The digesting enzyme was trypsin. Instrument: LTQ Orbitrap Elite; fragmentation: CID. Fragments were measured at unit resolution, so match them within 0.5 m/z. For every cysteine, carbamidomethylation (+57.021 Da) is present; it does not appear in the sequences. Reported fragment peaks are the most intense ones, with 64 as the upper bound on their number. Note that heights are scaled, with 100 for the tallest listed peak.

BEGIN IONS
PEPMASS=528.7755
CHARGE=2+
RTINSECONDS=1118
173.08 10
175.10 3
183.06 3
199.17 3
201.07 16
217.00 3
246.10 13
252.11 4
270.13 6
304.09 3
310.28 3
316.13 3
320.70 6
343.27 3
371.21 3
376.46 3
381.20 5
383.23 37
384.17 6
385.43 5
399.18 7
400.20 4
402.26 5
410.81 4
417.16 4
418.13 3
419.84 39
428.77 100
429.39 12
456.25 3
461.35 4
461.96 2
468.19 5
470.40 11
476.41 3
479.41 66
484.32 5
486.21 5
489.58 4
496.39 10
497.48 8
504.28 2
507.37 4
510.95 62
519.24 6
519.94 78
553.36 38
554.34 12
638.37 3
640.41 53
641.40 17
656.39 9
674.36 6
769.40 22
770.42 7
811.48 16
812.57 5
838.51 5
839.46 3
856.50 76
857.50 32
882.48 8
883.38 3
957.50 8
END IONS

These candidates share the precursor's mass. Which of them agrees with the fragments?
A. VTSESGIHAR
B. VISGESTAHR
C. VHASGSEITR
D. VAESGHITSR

A, i.e. VTSESGIHAR.

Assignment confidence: very strong, 99%
Identified fragments: [(175.10, "y1"), (246.10, "y2"), (383.23, "y3"), (496.39, "y4"), (553.36, "y5"), (640.41, "y6"), (320.70, "y6++"), (769.40, "y7"), (856.50, "y8"), (428.77, "y8++"), (957.50, "y9"), (479.41, "y9++"), (201.07, "b2"), (417.16, "b4"), (504.28, "b5"), (674.36, "b7"), (811.48, "b8"), (882.48, "b9"), (838.51, "y8-H2O"), (470.40, "y9-H2O++"), (183.06, "b2-H2O"), (270.13, "b3-H2O"), (399.18, "b4-H2O"), (486.21, "b5-H2O"), (656.39, "b7-H2O"), (173.08, "a2"), (519.94, "prec-H2O++"), (384.17, "y3 isotope"), (554.34, "y5 isotope"), (641.40, "y6 isotope"), (770.42, "y7 isotope"), (812.57, "b8 isotope"), (857.50, "y8 isotope"), (883.38, "b9 isotope")]